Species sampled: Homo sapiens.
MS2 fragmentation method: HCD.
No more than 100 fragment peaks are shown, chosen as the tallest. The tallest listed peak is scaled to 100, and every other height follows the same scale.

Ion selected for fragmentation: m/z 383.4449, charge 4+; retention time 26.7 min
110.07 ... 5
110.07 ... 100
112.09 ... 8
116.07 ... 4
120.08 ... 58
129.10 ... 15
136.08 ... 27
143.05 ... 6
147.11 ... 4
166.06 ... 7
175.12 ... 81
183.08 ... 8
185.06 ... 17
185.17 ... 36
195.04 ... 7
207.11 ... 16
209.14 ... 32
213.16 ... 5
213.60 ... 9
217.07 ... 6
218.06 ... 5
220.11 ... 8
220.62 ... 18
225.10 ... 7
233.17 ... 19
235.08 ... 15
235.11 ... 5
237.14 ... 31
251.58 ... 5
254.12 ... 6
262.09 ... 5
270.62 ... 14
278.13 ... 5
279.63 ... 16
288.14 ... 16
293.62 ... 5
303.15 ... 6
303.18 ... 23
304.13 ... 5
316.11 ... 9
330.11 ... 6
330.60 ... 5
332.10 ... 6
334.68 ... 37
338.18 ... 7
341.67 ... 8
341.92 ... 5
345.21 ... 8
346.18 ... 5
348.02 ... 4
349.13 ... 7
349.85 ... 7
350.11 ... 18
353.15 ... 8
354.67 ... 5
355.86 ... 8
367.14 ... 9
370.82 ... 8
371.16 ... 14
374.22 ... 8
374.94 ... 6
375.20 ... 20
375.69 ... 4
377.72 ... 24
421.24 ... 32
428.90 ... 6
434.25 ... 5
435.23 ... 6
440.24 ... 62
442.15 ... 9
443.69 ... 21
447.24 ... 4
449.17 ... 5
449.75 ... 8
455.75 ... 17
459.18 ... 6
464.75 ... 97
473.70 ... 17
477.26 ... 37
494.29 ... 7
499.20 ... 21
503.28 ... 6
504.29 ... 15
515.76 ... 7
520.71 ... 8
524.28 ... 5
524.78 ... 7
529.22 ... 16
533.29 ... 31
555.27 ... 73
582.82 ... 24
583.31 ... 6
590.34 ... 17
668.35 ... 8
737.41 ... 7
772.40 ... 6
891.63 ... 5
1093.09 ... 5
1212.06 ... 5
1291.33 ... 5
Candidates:
1. DNHVHSSFIYRR (99%)
Mods: none | Molecular formula: C67H99N23O19 | Error: +1.1 ppm | Protein: Bone morphogenetic protein 5 (BMP5, P22003) | Organism: Homo sapiens | Neutral mass: 1529.750 Da | Order not fixed by the main ion series: D1-H3, F8-I9, Y10-R11
Fragment annotation: 110.07 is immonium H | 112.09 is immonium R-NH3 | 120.08 is immonium F | 136.08 is immonium Y | 175.12 is y1+ | 207.11 is int. SF-CO | 209.14 is int. HV-CO | 225.10 is int. HS | 235.11 is int. SF | 237.14 is int. HV | 293.62 is b5-NH3++ | 349.13 is b3-H2O+ | 350.11 is b3-NH3+ | 355.86 is y8+++ | 367.14 is b3+ | 377.72 is y5++ | 421.24 is y6++ | 449.17 is b4-NH3+ | 455.75 is y7-H2O++ | 464.75 is y7++ | 477.26 is y3-NH3+ | 494.29 is y3+ | 524.28 is y8-H2O++ | 533.29 is y8++ | 582.82 is y9++ | 590.34 is y4-NH3+ | 737.41 is y5-NH3+